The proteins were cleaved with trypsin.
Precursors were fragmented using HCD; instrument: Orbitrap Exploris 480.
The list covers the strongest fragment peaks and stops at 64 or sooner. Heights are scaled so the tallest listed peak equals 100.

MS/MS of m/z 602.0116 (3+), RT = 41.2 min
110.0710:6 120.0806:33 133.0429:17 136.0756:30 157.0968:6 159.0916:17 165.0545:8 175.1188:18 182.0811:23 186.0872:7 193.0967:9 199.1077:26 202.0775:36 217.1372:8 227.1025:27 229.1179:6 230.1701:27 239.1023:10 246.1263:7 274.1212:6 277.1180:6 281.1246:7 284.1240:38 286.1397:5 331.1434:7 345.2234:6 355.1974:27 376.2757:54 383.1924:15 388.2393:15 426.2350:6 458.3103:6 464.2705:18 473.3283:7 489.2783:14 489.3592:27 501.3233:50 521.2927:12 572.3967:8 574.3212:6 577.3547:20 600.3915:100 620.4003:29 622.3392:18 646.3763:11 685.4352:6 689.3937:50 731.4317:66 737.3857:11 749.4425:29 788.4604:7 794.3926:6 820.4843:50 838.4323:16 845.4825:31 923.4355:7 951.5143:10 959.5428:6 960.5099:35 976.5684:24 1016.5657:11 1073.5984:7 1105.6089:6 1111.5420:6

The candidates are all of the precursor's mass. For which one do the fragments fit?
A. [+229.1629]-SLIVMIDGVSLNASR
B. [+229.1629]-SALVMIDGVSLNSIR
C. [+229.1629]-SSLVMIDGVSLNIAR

Answer: B, [+229.1629]-SALVMIDGVSLNSIR.

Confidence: confident
Fragment assignments:
175.1188 y1
489.2783 y4
689.3937 y6
788.4604 y7
845.4825 y8
960.5099 y9
1073.5984 y10
388.2393 b2
501.3233 b3
600.3915 b4
731.4317 b5
959.5428 b7
1016.5657 b8
473.3283 a3
572.3967 a4
286.1397 int(IDG)
230.1701 intact tag